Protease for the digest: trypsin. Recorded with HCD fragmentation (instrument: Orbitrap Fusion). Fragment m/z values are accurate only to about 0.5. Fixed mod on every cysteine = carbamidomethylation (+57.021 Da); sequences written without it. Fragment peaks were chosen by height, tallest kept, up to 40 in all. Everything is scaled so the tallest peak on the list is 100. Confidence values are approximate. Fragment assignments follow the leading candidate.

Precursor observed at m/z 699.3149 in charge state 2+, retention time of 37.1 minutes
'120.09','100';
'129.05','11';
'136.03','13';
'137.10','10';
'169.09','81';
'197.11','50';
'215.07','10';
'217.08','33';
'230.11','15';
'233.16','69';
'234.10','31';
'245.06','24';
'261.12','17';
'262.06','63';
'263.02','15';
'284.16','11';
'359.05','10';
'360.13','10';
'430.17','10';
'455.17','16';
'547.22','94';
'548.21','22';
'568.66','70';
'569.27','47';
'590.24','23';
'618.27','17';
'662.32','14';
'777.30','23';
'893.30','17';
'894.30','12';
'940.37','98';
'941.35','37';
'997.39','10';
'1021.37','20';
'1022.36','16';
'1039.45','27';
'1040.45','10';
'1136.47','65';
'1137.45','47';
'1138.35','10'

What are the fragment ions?
y5 (547.22) | y6 (662.32) | y7 (777.30) | y8 (940.37) | y9 (1039.45) | y10 (1136.47) | y10^2 (568.66) | b3 (359.05) | y1-H2O (129.05) | y9-H2O (1021.37) | a4 (430.17) | b2-NH3 or y2-NH3 (245.06) | b2 or y2 (262.06) | Imm-Y (136.03) | y5 isotope (548.21) | y8 isotope (941.35) | y9 isotope (1040.45) | y10 isotope (1137.45)

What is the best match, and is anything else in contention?
#1 FNPVYDDPSTDK (prob. 99%)